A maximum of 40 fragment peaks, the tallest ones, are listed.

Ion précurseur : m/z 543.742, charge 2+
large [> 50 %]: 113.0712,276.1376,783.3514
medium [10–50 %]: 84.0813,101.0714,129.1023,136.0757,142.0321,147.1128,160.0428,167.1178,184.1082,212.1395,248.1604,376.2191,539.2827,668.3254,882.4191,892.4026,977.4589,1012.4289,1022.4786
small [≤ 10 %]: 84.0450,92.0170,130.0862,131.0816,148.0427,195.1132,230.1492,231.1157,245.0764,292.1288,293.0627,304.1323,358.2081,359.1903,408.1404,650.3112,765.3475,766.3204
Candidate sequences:
1. (cam)-M(ox)VDEYQTK (0.90)
Monoisotopic mass: 1085.4699 Da; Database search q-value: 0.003
Fragment matches: y6+ = 783.3514 | a2+ = 276.1376 | y2+ = 248.1604 | y4+ = 539.2827 | Q immonium = 101.0714 | y5+ = 668.3254 | y1+ = 147.1128 | y1-H2O+ = 129.1023 | y7+ = 882.4191 | Y immonium = 136.0757 | K-NH3 immonium = 84.0813 | y3+ = 376.2191 | y5-H2O+ = 650.3112 | y3-NH3+ = 359.1903 | y1-NH3+ = 130.0862 | int. YQ = 292.1288 | y6-H2O+ = 765.3475 | b2+ = 304.1323 | y6-NH3+ = 766.3204 | int. DE = 245.0764 | y2-H2O+ = 230.1492 | y3-H2O+ = 358.2081 | int. DEY = 408.1404 | E-H2O immonium = 84.0450

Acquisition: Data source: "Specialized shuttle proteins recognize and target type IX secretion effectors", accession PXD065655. The sample originates from Flavobacterium johnsoniae. Sample conditions: strain: CJ1827 (streptomycin-resistant derivative of ATCC 17061); material: cell lysate; medium: Casitone Yeast Extract (CYE); extract: anti-GFP co-immunoprecipitation after DSSO cross-linking. Protein digestion was performed with trypsin. Data acquired on Q Exactive Plus. The software merged each recognised isotope cluster into one peak at charge 1.